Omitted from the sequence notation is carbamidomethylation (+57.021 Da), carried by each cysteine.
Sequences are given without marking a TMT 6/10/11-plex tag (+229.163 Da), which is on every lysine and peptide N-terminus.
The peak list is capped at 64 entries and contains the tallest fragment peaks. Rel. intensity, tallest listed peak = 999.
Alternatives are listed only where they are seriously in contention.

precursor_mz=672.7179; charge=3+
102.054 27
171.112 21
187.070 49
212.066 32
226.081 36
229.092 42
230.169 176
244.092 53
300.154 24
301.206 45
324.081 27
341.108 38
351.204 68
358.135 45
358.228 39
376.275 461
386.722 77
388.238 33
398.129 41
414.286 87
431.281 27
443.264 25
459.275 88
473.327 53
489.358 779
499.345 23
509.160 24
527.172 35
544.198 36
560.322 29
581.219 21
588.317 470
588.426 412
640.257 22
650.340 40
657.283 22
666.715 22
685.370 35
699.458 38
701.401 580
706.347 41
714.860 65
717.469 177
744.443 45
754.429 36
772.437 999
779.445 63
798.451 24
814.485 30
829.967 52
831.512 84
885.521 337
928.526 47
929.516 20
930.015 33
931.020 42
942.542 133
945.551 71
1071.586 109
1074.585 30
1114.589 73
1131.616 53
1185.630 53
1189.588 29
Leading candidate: TQELLAEVQGLGDGK
Match probability: 90%
Next best: -
Molecular formula: C82[13C]8H152N20[15N]2O29 | Precursor mass error: +0.7 ppm | Explained intensity: 37% | Bonds covered: 6 of 14 | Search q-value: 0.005 | Taxon: Felis catus | Residues the ladder does not order: T1-Q2, E7-G14
Fragment assignments:
102.054 27 imm(E)
171.112 21 unknown
187.070 49 unknown
212.066 32 unknown
226.081 36 unknown
229.092 42 unknown
230.169 176 cleaved tag
244.092 53 unknown
300.154 24 internal AEV
301.206 45 unknown
324.081 27 unknown
341.108 38 unknown
351.204 68 y5-NH3^2
358.135 45 unknown
358.228 39 unknown
376.275 461 y1
386.722 77 unknown
388.238 33 unknown
398.129 41 unknown
414.286 87 unknown
431.281 27 a2
443.264 25 unknown
459.275 88 b2
473.327 53 unknown
489.358 779 unknown
499.345 23 unknown
509.160 24 unknown
527.172 35 unknown
544.198 36 unknown
560.322 29 a3
581.219 21 unknown
588.317 470 b3
588.426 412 unknown
640.257 22 unknown
650.340 40 unknown
657.283 22 unknown
666.715 22 p-H2O^3
685.370 35 unknown
699.458 38 unknown
701.401 580 b4
706.347 41 unknown
714.860 65 unknown
717.469 177 unknown
744.443 45 unknown
754.429 36 unknown
772.437 999 unknown
779.445 63 unknown
798.451 24 unknown
814.485 30 b5
829.967 52 unknown
831.512 84 unknown
885.521 337 b6
928.526 47 unknown
929.516 20 unknown
930.015 33 unknown
931.020 42 unknown
942.542 133 unknown
945.551 71 unknown
1071.586 109 unknown
1074.585 30 unknown
1114.589 73 y9-NH3
1131.616 53 y9
1185.630 53 y10-NH3
1189.588 29 unknown

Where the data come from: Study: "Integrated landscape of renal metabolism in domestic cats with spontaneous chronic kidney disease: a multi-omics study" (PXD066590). The sample analysed here came from Felis catus. Experimental condition: material: kidney medulla. Protease for the digest: trypsin. For these measurements the instrument was Orbitrap Fusion Lumos.